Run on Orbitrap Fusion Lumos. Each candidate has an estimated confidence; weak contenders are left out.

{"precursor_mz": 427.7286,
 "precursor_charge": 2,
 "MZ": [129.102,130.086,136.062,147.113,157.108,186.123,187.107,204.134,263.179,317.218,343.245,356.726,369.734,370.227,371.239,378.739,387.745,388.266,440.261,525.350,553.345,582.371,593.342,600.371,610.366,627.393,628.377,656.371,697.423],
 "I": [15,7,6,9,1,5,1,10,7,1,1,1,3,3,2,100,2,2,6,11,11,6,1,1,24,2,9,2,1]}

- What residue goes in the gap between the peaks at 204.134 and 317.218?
  The interval measures 113.084 and matches leucine or isoleucine (L/I), residue mass 113.084.

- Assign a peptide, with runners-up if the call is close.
  RTLS(ph)LGK, strong; else RT(ph)LSLGK, very weak

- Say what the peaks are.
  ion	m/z
y(1)-H2O+	129.102
y(1)-NH3+	130.086
y(1)+	147.113
y(2)-H2O+	186.123
y(2)-NH3+	187.107
y(2)+	204.134
y(3)+	317.218
a(3)+	343.245
b(3)+	371.239
precursor-H3PO4++	378.739
b(4)-H3PO4+	440.261
b(5)-H3PO4+	553.345
y(6)-H3PO4+	600.371
b(6)-H3PO4+	610.366